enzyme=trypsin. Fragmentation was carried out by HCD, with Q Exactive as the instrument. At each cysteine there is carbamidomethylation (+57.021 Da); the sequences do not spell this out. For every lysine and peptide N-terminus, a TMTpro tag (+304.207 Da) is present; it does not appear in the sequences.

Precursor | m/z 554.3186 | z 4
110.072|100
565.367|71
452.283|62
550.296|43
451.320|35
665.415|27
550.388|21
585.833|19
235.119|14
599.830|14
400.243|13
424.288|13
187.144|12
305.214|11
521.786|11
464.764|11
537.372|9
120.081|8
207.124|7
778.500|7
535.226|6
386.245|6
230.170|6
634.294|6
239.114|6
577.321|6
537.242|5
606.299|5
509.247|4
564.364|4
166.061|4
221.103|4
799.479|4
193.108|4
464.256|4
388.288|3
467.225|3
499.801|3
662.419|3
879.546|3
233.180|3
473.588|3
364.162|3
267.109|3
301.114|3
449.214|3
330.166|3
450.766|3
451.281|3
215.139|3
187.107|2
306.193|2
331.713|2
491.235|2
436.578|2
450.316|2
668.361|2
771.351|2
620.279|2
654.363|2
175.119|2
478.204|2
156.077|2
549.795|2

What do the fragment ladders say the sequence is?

With a charge of 4+, the precursor at m/z 554.3186 amounts to 2213.245 Da as a neutral molecule.

y ions: C-terminus first, starting mass water plus a proton (19.018):
y1 451.320: +432.302 = K(+304.21)
y2 550.388: +99.068 = V
y3 665.415: +115.027 = D
y4 778.500: +113.085 = L/I
y5 879.546: +101.046 = T
MH+ exceeds the last y ion by 1334.71, corresponding to an unread stretch

The b-ion series, read from the N-terminus, with a start of 1.007 (one proton):
b1 452.283: +451.276 = F with the terminal +304.21
b2 565.367: +113.084 = L/I
b3 662.419: +97.052 = P
b4 799.479: +137.060 = H

Given the precursor mass, the b ion at 799.479 and the y ion at 879.546 break bonds that are 536.23 apart: an unread stretch

These steps get as far as FLPH[536.23 Da]TLDVK, leaving the gaps open. L stands for leucine or isoleucine, which have the same mass.

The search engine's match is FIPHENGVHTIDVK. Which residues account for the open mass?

Gap 536.23 -> ENGVH (536.234)
Calculated mass 2213.245 Da; observed 2213.245 Da.

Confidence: 99%
Peaks accounted for: 110.07 = imm H; 565.37 = b2; 452.28 = b1; 550.30 = b7^2; 451.32 = y1; 665.42 = y3; 550.39 = y2; 235.12 = internal PH; 599.83 = b8^2; 400.24 = b4^2; 424.29 = a1; 187.14 = internal TI-CO; 305.21 = whole tag; 521.79 = b6^2; 464.76 = b5^2; 537.37 = a2; 120.08 = imm F; 207.12 = internal PH-CO; 778.50 = y4; 535.23 = internal PHENG; 634.29 = internal PHENGV; 239.11 = internal HT; 221.10 = internal HT-H2O; 799.48 = b4; 467.23 = internal HTID; 499.80 = y6-H2O^2; 662.42 = b3; 879.55 = y5; 364.16 = internal PHE; 267.11 = internal HE; 301.11 = internal ENG; 330.17 = internal TID; 215.14 = internal TI; 668.36 = b9^2; 478.20 = internal PHEN